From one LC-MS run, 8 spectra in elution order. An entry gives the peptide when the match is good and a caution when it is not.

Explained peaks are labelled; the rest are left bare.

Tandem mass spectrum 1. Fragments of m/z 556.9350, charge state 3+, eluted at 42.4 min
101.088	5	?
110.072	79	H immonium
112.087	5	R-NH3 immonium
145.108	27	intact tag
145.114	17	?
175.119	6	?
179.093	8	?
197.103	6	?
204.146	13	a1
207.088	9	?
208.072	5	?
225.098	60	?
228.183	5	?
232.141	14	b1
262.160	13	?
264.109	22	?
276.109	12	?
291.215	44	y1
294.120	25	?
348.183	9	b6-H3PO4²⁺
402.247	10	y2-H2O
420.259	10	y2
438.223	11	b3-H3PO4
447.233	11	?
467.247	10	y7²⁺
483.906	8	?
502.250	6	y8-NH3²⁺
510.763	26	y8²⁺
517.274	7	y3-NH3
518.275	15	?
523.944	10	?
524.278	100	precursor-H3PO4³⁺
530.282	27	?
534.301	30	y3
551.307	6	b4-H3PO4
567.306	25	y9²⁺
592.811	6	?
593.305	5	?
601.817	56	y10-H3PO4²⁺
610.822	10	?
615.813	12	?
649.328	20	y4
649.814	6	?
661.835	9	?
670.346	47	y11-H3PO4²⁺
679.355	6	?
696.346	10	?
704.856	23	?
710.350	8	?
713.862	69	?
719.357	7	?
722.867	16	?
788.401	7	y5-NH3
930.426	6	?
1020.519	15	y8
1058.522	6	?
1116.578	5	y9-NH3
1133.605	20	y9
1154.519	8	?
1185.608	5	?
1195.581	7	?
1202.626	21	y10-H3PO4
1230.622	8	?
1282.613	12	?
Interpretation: [iTRAQ4plex]-SHS[Phospho]LSGARDNEK[iTRAQ4plex]
Confidence: very strong, 98%
Other possibilities: n/a
Modifications: an iTRAQ 4-plex tag on the N-terminus, phosphorylation on S3 and an iTRAQ 4-plex tag on K12 | Neutral mass: 1667.783 Da

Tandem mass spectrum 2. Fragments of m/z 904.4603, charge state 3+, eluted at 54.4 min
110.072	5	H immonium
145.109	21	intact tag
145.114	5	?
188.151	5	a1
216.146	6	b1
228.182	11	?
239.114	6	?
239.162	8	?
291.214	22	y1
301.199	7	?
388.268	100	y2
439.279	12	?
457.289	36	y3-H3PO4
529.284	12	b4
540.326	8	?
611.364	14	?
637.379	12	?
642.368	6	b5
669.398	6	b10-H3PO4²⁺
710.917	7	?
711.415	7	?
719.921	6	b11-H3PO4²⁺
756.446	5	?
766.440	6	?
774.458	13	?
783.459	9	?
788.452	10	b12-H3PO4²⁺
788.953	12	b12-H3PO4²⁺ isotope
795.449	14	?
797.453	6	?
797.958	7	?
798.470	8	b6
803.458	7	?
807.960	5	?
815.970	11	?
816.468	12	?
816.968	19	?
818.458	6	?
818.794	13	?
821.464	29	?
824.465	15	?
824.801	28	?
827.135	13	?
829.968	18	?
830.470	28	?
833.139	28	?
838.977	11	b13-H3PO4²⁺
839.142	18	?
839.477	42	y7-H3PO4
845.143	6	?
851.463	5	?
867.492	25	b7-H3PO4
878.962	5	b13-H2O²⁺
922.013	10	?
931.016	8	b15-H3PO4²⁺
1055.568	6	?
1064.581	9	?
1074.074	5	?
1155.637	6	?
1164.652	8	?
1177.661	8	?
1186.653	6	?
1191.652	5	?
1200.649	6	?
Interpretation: [iTRAQ4plex]-AQGQIRS[Phospho]PTK[iTRAQ4plex]THTPSPTS[Phospho]PK[iTRAQ4plex]
Confidence: strong, 90%
Other possibilities: n/a
Modifications: an iTRAQ 4-plex tag on the N-terminus, phosphorylation on S7, an iTRAQ 4-plex tag on K10, phosphorylation on S18 and an iTRAQ 4-plex tag on K20 | Neutral mass: 2710.359 Da

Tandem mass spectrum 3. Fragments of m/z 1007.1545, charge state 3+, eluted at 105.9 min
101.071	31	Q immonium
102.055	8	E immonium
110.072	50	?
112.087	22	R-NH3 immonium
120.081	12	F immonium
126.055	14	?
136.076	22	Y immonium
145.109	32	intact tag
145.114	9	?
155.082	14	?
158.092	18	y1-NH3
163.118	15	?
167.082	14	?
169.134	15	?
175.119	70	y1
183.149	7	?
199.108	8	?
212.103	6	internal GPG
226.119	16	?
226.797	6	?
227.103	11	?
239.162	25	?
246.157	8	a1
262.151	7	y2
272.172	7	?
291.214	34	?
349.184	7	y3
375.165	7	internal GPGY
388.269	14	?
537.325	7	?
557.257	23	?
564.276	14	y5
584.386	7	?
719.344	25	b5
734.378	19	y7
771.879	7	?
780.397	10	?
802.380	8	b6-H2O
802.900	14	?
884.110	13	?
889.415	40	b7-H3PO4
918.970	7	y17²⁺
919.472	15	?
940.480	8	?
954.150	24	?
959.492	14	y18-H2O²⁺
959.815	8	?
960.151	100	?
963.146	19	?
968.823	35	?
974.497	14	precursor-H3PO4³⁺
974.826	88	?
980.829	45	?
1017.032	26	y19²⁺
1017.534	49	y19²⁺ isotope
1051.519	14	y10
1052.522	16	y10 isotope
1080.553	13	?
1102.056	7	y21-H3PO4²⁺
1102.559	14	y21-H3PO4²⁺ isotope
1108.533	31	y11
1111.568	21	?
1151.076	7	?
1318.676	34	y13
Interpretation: [iTRAQ4plex]-ESSRDTS[Phospho]PVRSFQPLGPGYGISQSSR
Confidence: strong, 85%
Other possibilities: something else, very weak, 15%
Modifications: an iTRAQ 4-plex tag on the N-terminus and phosphorylation on S7 | Neutral mass: 3018.442 Da

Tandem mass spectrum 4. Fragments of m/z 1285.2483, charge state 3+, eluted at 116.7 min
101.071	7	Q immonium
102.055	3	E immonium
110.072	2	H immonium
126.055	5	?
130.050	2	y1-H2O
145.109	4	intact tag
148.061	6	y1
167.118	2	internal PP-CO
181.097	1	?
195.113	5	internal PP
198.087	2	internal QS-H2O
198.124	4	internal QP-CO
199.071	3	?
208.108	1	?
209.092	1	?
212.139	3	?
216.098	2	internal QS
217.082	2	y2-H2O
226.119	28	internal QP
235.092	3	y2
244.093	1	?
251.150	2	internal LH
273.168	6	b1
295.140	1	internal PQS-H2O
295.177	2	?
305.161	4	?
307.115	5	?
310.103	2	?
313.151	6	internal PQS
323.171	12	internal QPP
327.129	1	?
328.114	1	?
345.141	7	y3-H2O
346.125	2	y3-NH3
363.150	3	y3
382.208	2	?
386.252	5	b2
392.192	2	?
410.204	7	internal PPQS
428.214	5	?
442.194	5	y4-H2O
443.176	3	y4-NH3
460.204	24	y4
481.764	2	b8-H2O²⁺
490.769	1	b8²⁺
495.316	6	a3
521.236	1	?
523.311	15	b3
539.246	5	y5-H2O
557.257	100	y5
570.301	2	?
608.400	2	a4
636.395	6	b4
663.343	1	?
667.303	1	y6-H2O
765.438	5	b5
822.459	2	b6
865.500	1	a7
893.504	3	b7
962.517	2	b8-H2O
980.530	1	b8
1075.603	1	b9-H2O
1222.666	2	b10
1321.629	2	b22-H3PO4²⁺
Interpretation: [iTRAQ4plex]-QLHIEGASLELSDDDTES[Phospho]K[iTRAQ4plex]TSDVNDTQPPQSE
Confidence: very weak, 25%
Other possibilities: [iTRAQ4plex]-QLHIEGASLELSDDDTESK[iTRAQ4plex]TS[Phospho]DVNDTQPPQSE, very weak, 20%; [iTRAQ4plex]-QLHIEGASLELS[Phospho]DDDTESK[iTRAQ4plex]TSDVNDTQPPQSE, very weak, 15%; [iTRAQ4plex]-QLHIEGASLELSDDDTESK[iTRAQ4plex]T[Phospho]SDVNDTQPPQSE, very weak, 15%; something else, very weak, 25%
The fragments leave the site open.
Neutral mass: 3852.723 Da

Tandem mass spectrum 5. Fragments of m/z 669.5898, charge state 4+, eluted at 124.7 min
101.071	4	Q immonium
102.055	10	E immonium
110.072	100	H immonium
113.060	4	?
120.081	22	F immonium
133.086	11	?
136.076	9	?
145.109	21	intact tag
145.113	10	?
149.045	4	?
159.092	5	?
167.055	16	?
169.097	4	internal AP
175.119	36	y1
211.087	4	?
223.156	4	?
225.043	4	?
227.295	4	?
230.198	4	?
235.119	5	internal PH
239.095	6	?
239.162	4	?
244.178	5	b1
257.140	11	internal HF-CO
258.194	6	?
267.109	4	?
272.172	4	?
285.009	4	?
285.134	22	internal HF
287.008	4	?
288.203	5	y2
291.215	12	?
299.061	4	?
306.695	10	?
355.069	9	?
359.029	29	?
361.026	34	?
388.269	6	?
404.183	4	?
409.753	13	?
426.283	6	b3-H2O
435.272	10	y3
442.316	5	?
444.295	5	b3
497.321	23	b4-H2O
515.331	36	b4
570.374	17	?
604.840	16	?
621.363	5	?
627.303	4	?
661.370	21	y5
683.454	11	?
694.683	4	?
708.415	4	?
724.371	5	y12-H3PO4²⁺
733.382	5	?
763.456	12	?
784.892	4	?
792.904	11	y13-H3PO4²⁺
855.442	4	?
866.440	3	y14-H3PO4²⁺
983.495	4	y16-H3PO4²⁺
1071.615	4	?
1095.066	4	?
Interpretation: [iTRAQ4plex]-VLSAPPHFHFGQTNRT[Phospho]PEFLR
Confidence: strong, 85%
Other possibilities: [iTRAQ4plex]-VLSAPPHFHFGQT[Phospho]NRTPEFLR, very weak, 15%
The fragments leave the site open.
Modifications: an iTRAQ 4-plex tag on the N-terminus and phosphorylation on T16 | Neutral mass: 2674.330 Da

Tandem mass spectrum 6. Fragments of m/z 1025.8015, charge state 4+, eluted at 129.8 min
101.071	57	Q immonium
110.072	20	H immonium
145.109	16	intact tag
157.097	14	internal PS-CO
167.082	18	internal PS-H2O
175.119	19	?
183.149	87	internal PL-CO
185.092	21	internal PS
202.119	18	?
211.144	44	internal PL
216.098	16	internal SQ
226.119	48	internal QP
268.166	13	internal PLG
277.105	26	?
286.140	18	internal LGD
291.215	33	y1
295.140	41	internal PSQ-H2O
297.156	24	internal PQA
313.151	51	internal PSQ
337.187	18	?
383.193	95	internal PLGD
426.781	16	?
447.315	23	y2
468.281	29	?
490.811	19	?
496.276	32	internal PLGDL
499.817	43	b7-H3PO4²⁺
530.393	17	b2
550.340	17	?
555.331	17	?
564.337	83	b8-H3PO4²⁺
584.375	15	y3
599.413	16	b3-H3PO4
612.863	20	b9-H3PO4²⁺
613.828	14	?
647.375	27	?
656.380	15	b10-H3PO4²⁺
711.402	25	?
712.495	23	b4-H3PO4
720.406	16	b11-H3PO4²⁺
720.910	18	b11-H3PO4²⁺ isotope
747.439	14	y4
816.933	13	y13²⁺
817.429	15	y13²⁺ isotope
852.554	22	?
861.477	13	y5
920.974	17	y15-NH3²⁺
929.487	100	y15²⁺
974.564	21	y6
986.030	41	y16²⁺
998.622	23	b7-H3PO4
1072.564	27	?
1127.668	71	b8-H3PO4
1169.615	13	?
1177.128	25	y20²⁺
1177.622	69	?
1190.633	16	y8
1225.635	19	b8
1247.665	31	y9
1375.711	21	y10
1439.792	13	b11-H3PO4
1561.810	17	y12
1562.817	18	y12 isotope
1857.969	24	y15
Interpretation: [iTRAQ4plex]-K[iTRAQ4plex]IS[Phospho]LGTQEPSQPLPLGDLPQASVQGSELNYHRK[iTRAQ4plex]
Confidence: moderate, 70%
Other possibilities: [iTRAQ4plex]-K[iTRAQ4plex]ISLGT[Phospho]QEPSQPLPLGDLPQASVQGSELNYHRK[iTRAQ4plex], very weak, 20%
The fragments leave the site open.
Neutral mass: 4099.177 Da

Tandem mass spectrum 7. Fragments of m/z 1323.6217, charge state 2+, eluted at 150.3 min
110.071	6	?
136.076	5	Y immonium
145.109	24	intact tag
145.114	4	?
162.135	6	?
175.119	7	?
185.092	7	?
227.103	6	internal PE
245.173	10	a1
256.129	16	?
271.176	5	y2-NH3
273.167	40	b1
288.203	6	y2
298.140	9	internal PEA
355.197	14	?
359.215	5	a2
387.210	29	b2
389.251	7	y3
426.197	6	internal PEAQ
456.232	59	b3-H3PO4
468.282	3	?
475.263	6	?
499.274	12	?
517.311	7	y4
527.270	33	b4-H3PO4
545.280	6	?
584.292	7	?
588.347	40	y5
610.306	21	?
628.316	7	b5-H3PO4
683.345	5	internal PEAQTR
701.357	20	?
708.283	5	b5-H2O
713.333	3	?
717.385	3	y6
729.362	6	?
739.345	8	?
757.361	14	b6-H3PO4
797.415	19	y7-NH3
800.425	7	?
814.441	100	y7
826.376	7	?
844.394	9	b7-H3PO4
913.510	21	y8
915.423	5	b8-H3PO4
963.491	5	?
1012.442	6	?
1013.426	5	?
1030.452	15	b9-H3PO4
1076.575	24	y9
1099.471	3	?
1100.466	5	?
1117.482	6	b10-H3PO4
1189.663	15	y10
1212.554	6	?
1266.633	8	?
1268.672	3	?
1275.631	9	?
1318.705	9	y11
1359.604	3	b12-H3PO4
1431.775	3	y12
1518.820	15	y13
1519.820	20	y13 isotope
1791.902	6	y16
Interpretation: [iTRAQ4plex]-QNS[Phospho]ATESADSIEIYVPEAQTRL
Confidence: strong, 95%
Other possibilities: n/a
Modifications: an iTRAQ 4-plex tag on the N-terminus and phosphorylation on S3 | Neutral mass: 2645.229 Da

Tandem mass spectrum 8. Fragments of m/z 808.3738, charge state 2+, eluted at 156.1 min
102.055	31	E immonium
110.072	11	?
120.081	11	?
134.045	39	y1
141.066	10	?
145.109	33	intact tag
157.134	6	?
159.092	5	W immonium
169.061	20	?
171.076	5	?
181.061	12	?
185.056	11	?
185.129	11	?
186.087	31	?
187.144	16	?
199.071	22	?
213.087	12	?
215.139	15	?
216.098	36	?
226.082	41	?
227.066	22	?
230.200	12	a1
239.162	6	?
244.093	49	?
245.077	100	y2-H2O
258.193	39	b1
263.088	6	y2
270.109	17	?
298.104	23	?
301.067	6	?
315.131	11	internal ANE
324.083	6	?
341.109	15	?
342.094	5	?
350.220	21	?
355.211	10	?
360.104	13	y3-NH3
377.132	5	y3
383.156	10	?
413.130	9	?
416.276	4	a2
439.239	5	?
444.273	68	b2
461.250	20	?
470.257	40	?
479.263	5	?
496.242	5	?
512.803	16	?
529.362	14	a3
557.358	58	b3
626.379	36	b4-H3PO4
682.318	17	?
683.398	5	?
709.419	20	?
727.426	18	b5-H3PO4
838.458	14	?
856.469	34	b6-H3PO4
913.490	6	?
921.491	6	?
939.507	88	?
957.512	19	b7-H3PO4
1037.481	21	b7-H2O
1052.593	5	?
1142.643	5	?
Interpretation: [iTRAQ4plex]-IWLS[Phospho]TETLANED
Confidence: moderate, 80%
Other possibilities: [iTRAQ4plex]-IWLST[Phospho]ETLANED, very weak, 15%
The fragments leave the site open.
Neutral mass: 1614.733 Da

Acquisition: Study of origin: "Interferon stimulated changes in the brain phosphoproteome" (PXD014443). The sample was sourced from Mus musculus. Conditions of this sample: material: primary astrocytes; extract: singly phosphorylated peptides; fraction: 2. Protein cleavage by trypsin. The peptides were measured on Q Exactive.